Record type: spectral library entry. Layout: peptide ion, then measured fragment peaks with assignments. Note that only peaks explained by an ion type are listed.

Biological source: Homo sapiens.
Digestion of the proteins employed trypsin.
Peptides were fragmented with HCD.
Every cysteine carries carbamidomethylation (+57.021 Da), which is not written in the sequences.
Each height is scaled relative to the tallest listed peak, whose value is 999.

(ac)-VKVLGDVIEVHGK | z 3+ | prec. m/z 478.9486
```text
(110.072, 270) "imm(H)"
(129.103, 106) "y1-H2O"
(130.087, 67) "y1-NH3"
(147.113, 99) "y1"
(185.165, 357) "internal VL-CO"
(187.108, 225) "y2-NH3"
(195.088, 102) "internal HG"
(204.134, 222) "y2"
(213.160, 124) "internal VL"
(237.135, 123) "internal VH"
(242.186, 212) "a2"
(270.181, 999) "b2"
(276.150, 63) "y5-H2O^2+"
(286.140, 75) "internal LGD"
(323.183, 64) "y3-H2O"
(341.194, 673) "y3"
(348.167, 97) "internal EVH-H2O"
(366.178, 196) "internal EVH"
(369.250, 612) "b3"
(385.209, 146) "internal VLGD"
(391.233, 88) "y7^2+"
(440.261, 384) "y4"
(482.334, 154) "b4"
(539.356, 69) "b5"
(551.294, 236) "y5-H2O"
(569.304, 810) "y5"
(636.371, 69) "b6-H2O"
(654.382, 421) "b6"
(682.389, 591) "y6"
(753.450, 124) "b7"
(781.456, 89) "y7"
(953.504, 295) "y9"
(1066.591, 143) "y10"
```
How sure: near certain

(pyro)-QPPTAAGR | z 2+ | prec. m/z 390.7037
```text
(112.088, 16) "imm(R-NH3)"
(155.082, 39) "internal TA-H2O"
(157.109, 13) "y1-H2O"
(158.093, 108) "y1-NH3"
(171.113, 335) "internal PT-CO"
(173.093, 41) "internal TA"
(175.119, 197) "y1"
(181.098, 999) "a2"
(191.083, 16) "b2-H2O"
(199.108, 147) "internal PT"
(209.093, 660) "b2"
(215.114, 96) "y2-NH3"
(232.141, 317) "y2"
(252.135, 137) "internal PTA-H2O"
(270.146, 40) "internal PTA"
(286.151, 65) "y3-NH3"
(286.662, 62) "y6^2+"
(303.178, 473) "y3"
(306.145, 15) "b3"
(341.183, 30) "internal PTAA"
(357.190, 33) "y4-NH3"
(374.215, 667) "y4"
(457.253, 36) "y5-H2O"
(460.216, 50) "b5-H2O"
(475.263, 653) "y5"
(554.305, 149) "y6-H2O"
(572.317, 548) "y6"
```
How sure: near certain

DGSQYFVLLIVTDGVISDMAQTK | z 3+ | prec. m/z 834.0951
```text
(147.113, 56) "y1"
(173.129, 90) "internal VT-CO"
(201.123, 79) "internal VT"
(227.174, 77) "internal LL"
(359.191, 94) "y3-NH3"
(370.136, 95) "b4-H2O"
(373.171, 80) "internal VTDG"
(439.327, 82) "internal VLLI"
(447.253, 132) "y4"
(578.297, 160) "y5"
(693.321, 128) "y6"
(780.355, 944) "y7"
(797.338, 283) "b7"
(893.433, 999) "y8"
(910.433, 482) "b8"
(1023.510, 431) "b9"
(1049.523, 381) "y10"
(1136.592, 340) "b10"
(1164.561, 103) "y11"
(1265.601, 423) "y12"
(1364.683, 148) "y13"
```
How sure: near certain

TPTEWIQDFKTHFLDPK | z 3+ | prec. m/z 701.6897
```text
(120.081, 24) "imm(F)"
(129.102, 145) "y1-H2O"
(130.086, 31) "y1-NH3"
(147.113, 116) "y1"
(159.091, 32) "imm(W)"
(171.113, 95) "a2"
(199.108, 92) "b2"
(226.155, 145) "y2-H2O"
(244.165, 999) "y2"
(282.145, 28) "b3-H2O"
(300.156, 25) "b3"
(411.188, 49) "b4-H2O"
(417.177, 41) "internal TEW"
(429.197, 83) "b4"
(513.244, 41) "internal HFLD"
(566.813, 38) "y9^2+"
(587.285, 37) "a5"
(597.264, 28) "b5-H2O"
(615.278, 82) "b5"
(710.349, 26) "b6-H2O"
(728.360, 51) "b6"
(744.896, 45) "y12^2+"
(837.929, 36) "y13^2+"
(856.422, 26) "b7"
(857.447, 33) "y7"
(921.445, 53) "b15-H2O^2+"
(930.451, 153) "b15^2+"
(952.988, 44) "y15^2+"
(971.447, 42) "b8"
```
How sure: near certain

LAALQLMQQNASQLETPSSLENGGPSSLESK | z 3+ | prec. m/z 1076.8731
```text
(101.071, 279) "imm(Q)"
(129.102, 375) "y1-H2O"
(130.087, 225) "y1-NH3"
(147.113, 356) "y1"
(157.134, 172) "a2"
(185.093, 177) "internal PS"
(185.128, 415) "b2"
(201.125, 232) "internal SL"
(216.099, 229) "internal SQ"
(234.145, 536) "y2"
(242.150, 323) "internal LQ"
(243.133, 288) "internal LE"
(256.166, 679) "b3"
(313.189, 211) "internal ALQ"
(341.256, 216) "a4"
(344.184, 175) "internal LET"
(345.181, 219) "y3-H2O"
(363.185, 265) "y3"
(369.252, 307) "b4"
(476.273, 235) "y4"
(497.307, 457) "b5"
(514.254, 298) "internal PSSLE"
(563.305, 313) "y5"
(610.394, 581) "b6"
(736.349, 204) "y15-NH3^2+"
(741.431, 314) "b7"
(744.865, 784) "y15^2+"
(745.362, 942) "y15^2+ isotope"
(747.388, 546) "y7"
(795.397, 314) "y16^2+"
(804.406, 403) "y8"
(861.433, 746) "y9"
(869.490, 200) "b8"
(975.469, 516) "y10"
(976.468, 576) "y10 isotope"
(997.551, 272) "b9"
(1104.514, 483) "y11"
(1105.509, 536) "y11 isotope"
(1182.626, 369) "b11"
(1217.613, 208) "y12"
(1304.637, 212) "y13"
(1471.698, 226) "y15-NH3"
(1488.725, 999) "y15"
(1589.755, 251) "y16"
(1590.757, 332) "y16 isotope"
```
How sure: near certain